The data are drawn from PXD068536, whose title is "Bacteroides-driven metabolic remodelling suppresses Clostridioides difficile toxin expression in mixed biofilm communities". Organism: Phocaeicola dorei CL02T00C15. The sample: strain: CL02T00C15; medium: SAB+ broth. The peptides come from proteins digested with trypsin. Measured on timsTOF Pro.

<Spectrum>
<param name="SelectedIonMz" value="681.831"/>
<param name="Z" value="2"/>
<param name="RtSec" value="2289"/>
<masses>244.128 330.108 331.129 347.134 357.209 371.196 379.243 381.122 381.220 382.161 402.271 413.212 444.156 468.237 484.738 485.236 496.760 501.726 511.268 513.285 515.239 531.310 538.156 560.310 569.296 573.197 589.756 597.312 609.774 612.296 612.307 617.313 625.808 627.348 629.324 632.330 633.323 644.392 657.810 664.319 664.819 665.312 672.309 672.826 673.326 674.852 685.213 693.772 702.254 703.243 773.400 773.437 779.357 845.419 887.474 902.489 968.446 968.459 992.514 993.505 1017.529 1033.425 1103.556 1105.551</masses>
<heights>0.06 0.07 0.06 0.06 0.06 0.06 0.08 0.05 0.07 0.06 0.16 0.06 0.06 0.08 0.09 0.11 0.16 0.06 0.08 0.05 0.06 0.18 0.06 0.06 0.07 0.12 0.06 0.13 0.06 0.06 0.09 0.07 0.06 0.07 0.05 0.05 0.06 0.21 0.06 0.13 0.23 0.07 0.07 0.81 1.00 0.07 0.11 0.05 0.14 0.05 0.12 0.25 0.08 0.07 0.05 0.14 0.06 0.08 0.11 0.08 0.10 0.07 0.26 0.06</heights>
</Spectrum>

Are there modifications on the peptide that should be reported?
No modifications to list.

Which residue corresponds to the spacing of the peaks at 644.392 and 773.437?
Here the gap is 129.045, a match for glutamate (E) with its residue mass of 129.043.

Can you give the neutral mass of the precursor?
Multiplying (m/z − 1.00728) by 2 gives a neutral mass of 1361.647 Da.

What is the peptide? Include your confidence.
QMSNEELEAALK (0.99)

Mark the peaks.
402.271 [y4+], 531.310 [y5+], 644.392 [y6+], 773.437 [y7+], 902.489 [y8+], 1103.556 [y10+], 347.134 [b3+], 330.108 [b3-NH3+], 444.156 [b4-NH3+], 573.197 [b5-NH3+], 702.254 [b6-NH3+], 672.826 [p-H2O++], 673.326 [p-NH3++]

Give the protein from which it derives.
GatB/YqeY domain-containing protein (FSA04_17910, A0A5C6K9D4), residues 95 to 106; the same sequence is also encoded elsewhere (other genes: 3).

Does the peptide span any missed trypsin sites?
There are none.